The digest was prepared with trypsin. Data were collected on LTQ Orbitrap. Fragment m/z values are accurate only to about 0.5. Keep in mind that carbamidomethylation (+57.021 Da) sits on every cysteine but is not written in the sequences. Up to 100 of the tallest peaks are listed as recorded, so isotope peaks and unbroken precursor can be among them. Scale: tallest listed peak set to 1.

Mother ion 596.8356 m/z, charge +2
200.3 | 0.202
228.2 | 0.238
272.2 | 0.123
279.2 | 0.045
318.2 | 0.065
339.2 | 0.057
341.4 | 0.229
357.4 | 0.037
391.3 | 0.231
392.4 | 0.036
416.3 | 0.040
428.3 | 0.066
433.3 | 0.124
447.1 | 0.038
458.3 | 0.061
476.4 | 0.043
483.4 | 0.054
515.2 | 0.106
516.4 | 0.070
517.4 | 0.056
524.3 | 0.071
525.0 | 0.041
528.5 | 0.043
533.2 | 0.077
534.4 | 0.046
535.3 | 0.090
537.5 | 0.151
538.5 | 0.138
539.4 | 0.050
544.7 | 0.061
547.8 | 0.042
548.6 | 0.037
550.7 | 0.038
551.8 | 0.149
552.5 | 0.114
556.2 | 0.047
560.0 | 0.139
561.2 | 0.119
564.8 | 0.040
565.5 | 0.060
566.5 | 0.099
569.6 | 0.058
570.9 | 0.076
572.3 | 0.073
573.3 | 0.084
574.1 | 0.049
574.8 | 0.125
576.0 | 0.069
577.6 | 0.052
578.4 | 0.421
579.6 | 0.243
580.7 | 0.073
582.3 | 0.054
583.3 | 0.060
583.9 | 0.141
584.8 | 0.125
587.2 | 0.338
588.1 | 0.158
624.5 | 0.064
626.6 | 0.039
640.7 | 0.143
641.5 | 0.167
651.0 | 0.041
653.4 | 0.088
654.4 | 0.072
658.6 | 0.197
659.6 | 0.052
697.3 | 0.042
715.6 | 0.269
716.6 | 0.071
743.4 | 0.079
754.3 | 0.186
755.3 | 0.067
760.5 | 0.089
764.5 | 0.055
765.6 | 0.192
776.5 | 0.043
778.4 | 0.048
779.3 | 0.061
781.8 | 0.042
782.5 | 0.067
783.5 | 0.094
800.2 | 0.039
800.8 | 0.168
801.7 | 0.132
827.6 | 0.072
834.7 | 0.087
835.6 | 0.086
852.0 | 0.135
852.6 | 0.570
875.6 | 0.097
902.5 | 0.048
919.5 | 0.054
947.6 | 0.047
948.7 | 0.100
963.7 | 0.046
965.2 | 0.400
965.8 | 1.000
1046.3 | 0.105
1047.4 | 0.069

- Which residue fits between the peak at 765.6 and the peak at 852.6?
  Taking the difference yields 87.0, in agreement with serine (S), residue mass 87.0.

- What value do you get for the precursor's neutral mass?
  (m/z − 1.00728) × 2 = 1191.657 Da.

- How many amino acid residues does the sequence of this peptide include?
  The peptide has 11 residues.

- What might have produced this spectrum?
  NIISNVLDGNK[Label:13C(6)]
Est. probability: 99%

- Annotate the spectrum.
  y_9 at 965.8, y_8 at 852.6, b_2 at 228.2, b_3 at 341.4, a_2 at 200.3, y_7 at 765.6, b_6 at 641.5, y_9-NH3 at 948.7, y_5-NH3 at 535.3, b_4 at 428.3, b_6-NH3 at 624.5, y_9-H2O at 947.6

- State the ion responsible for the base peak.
  The peak at m/z 965.8 is the ion y_9, which here means the last 9 residues (ISNVLDGNK), charge 1+.

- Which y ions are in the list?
  y7, y8 and y9.

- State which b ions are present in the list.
  b2, b3, b4 and b6.